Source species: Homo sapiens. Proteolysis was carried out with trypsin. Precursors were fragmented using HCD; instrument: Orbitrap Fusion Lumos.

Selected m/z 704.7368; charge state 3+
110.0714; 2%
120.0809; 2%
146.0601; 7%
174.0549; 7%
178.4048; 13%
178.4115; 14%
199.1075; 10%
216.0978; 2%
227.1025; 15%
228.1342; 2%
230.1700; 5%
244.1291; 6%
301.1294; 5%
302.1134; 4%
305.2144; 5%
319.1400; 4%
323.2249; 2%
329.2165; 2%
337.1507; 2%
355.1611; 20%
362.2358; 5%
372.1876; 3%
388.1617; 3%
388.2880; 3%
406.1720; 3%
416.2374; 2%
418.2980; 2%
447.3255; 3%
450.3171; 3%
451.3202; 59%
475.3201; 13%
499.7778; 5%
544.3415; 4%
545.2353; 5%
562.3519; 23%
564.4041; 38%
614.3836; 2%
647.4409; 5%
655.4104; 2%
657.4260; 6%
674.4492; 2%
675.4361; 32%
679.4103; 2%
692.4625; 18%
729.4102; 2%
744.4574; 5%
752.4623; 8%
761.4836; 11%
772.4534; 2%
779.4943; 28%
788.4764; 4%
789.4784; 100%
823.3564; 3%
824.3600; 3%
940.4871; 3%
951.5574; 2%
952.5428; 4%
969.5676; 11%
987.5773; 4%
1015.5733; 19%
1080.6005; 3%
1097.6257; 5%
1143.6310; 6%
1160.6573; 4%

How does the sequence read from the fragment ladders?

Charge 3+ and m/z 704.7368 put the neutral mass of the precursor at 2111.189 Da.

The y ions, taken from the C-terminus, build up from water plus a proton (19.018):
y1 451.3202: +432.3024 = K(+304.21)
y2 564.4041: +113.0839 = L/I
y3 692.4625: +128.0584 = Q
y4 779.4943: +87.0318 = S
y5 969.5676: +190.0733 = W(+3.99)
y6 1097.6257: +128.0581 = Q
Mass difference, last y ion to MH+: 1014.57 = a gap, left open

Reading the b ions from the N-terminus, with a proton (1.007) as the start:
b1 362.2358: +361.2285 = G with the terminal +304.21
b2 475.3201: +113.0843 = L/I
b3 562.3519: +87.0318 = S
b4 675.4361: +113.0842 = L/I
b5 789.4784: +114.0423 = N
b7 1015.5733: +226.0949 = a mass that would fit E + P
b8 1143.6310: +128.0577 = Q

Sequence with mass gaps: (+304.21)-GLSLN(226.0949 Da)QW(+3.99)SQLK(+304.21). Each L may be isoleucine.

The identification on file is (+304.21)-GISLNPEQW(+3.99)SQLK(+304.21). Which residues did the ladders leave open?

226.0949 Da is PE, whose residues add up to 226.095.
Calculated mass 2111.187 Da; observed 2111.189 Da.

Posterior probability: 90%
Marked peaks:
y1 +K(+304.21) 451.32
y2 +L 564.40
y3 +Q 692.46
y4 +S 779.49
y5 +W(+3.99) 969.57
y6 +Q 1097.63
b1 +(+304.21)-G 362.24
b2 +I 475.32
b3 +S 562.35
b4 +L 675.44
b5 +N 789.48
b7 +PE 1015.57
b8 +Q 1143.63
y3-H2O 674.45
y4-H2O 761.48
y5-H2O 951.56
y5-NH3 952.54
y6-NH3 1080.60
b3-H2O 544.34
b4-H2O 657.43
b5-NH3 772.45
a2 447.33
a4 647.44
a7 987.58
internal PE-CO 199.11
internal SQ 216.10
internal PE 227.10
internal LN 228.13
internal QW(+3.99) 319.14
internal PEQ-H2O 337.15
internal PEQ 355.16
internal QW(+3.99)S-H2O 388.16
internal QW(+3.99)S 406.17
internal PEQW(+3.99) 545.24
whole tag 305.21